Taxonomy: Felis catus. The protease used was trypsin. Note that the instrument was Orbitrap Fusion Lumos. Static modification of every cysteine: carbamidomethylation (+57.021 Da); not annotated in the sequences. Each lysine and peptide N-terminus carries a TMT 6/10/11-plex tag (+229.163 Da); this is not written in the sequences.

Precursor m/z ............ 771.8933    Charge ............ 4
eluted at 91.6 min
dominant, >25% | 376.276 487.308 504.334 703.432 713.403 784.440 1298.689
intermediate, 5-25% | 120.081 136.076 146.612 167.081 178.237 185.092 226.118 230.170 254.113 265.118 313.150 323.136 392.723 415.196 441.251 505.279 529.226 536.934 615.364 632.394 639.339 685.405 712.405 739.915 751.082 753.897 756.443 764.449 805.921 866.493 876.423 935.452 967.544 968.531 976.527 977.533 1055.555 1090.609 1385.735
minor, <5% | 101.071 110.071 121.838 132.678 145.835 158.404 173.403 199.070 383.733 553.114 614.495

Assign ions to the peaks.
y1+ +K 376.276, y2+ +Q 504.334, y3+ +Q 632.394, y4+ +A 703.432, y5+ +Y 866.493, y6+ +T 967.544, y9+ +PSF 1298.689, y10+ +S 1385.735, y12++ +PQ 805.921, b3+ +LGS 487.308, b5+ +PE 713.403, b6+ +A 784.440, b8+ +PS 968.531, b9+ +S 1055.555, y3-NH3+ 615.364, a5+ 685.405, a6+ 756.443, int(SP-H2O) 167.081, int(SP) 185.092, int(PQ) 226.118, int(TY) 265.118, int(SPQ) 313.150, immonium Q 101.071, immonium F 120.081, immonium Y 136.076, intact tag 230.170

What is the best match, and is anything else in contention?
LGSPEAPSSSSTGSPQSPSFTYAQQK (firm, 99%)

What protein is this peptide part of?
Zyxin (ZYX, A0ABI7YCF8), residues 636 to 661.

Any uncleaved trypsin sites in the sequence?
No.

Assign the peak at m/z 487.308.
The signal at m/z 487.308 corresponds to b3+, namely the first 3 residues (LGS), charge 1+.